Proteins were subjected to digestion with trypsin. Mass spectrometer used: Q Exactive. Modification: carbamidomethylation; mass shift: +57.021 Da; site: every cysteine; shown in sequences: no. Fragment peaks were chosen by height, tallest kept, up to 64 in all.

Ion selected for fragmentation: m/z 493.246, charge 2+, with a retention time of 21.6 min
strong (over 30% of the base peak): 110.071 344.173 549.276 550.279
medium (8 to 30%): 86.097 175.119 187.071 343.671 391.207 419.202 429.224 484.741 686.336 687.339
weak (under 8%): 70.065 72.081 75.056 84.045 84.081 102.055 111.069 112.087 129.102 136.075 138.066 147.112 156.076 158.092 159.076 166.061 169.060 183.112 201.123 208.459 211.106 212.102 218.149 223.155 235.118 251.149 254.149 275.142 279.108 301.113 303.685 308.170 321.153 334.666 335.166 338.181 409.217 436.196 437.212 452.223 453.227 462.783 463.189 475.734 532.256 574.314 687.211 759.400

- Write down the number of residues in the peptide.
  Number of residues: 8.

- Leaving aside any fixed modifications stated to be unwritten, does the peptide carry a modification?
  Modifications to report: none.

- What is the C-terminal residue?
  That is arginine (R).

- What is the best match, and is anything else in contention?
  {"EGIHPNYR": "99%"}

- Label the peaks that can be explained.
  175.119 -> y1, 338.181 -> y2, 452.223 -> y3, 549.276 -> y4, 275.142 -> y4 2+, 686.336 -> y5, 343.671 -> y5 2+, 187.071 -> b2, 437.212 -> b4, 158.092 -> y1-NH3, 321.153 -> y2-NH3, 532.256 -> y4-NH3, 169.060 -> b2-H2O, 419.202 -> b4-H2O, 102.055 -> a1, 159.076 -> a2, 409.217 -> a4, 212.102 -> internal PN, 223.155 -> internal IH-CO, 235.118 -> internal HP, 251.149 -> internal IH, 308.170 -> internal GIH, 70.065 -> Imm-P, 84.045 -> Imm-E-H2O, 86.097 -> Imm-L/I, 110.071 -> Imm-H, 112.087 -> Imm-R-NH3, 136.075 -> Imm-Y

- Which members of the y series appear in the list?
  y1, y2, y3, y4 and y5.

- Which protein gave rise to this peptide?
  Large ribosomal subunit protein bL31B (rpmE2, A0A081V4G1, Burkholderia cepacia), residues 3 to 10.

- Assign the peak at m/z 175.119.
  That peak, m/z 175.119, is y1: the last residue (R), charge 1+.